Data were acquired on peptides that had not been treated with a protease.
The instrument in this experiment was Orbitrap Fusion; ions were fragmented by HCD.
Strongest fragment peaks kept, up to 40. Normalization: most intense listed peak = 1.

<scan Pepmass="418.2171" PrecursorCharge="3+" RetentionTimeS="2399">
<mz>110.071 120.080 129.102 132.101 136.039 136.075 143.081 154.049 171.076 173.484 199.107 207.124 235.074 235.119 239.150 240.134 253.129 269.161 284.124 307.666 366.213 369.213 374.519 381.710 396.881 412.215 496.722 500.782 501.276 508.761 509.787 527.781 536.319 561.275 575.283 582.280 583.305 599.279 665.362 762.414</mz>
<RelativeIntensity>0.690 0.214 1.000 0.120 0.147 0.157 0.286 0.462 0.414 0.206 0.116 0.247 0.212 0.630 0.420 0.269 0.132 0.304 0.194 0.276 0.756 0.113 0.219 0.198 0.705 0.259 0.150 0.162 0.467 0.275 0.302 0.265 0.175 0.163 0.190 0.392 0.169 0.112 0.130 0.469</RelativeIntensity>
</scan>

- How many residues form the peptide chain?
  Residue count: 11.

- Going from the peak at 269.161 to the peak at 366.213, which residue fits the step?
  Peak-to-peak difference 97.052; matches proline (P), residue mass 97.053.

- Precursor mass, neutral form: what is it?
  The value is 1251.629 Da, the product of (m/z − 1.00728) and 3.

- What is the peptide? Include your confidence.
  * SM[Oxidation]QKPEGLPHI (confidence 99%)

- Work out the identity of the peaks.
  110.071: Imm-H; 132.101: y1; 171.076: b2-CH4SO; 235.074: b2; 269.161: y2; 284.124: internal-PEG; 366.213: y3; 381.710: y7²⁺; 396.881: precursor-CH4SO³⁺; 412.215: precursor-H2O³⁺; 500.782: y9-H2O²⁺; 501.276: y9-NH3²⁺; 509.787: y9²⁺; 536.319: y5; 561.275: b10²⁺; 583.305: y10²⁺; 665.362: y6; 762.414: y7

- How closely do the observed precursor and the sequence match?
  Theoretical m/z = 418.2167, thus error = +1.0 ppm.

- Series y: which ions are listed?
  y1, y2, y3, y5, y6, y7, y9 and y10.

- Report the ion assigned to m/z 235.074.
  m/z 235.074 is assigned as b2, that is, the first 2 residues (SM), charge 1+.